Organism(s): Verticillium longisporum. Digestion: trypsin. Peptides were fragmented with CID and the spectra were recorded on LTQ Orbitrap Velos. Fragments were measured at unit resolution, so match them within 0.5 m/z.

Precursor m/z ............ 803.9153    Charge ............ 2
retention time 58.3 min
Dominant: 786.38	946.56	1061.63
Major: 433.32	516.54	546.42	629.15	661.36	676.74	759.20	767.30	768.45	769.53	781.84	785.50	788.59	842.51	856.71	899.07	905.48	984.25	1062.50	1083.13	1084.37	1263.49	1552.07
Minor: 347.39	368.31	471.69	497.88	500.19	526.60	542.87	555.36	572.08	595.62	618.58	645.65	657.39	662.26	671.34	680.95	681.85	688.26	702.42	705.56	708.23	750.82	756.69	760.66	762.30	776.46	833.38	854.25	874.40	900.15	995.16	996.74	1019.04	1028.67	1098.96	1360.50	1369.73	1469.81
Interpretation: VFDALDPFGVSAVGGR, probability 0.90
Formula: C73H111N19O22 | Monoisotopic mass: 1605.8151 Da | Intensity explained: 29% | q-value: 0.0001
Explained peaks: 1061.63 y11, 946.56 y10, 546.42 y6 or b5, 661.36 b6, 433.32 b4, 1062.50 y11 13C, 905.48 b8, 680.95 y14++, 662.26 b6 13C, 702.42 y8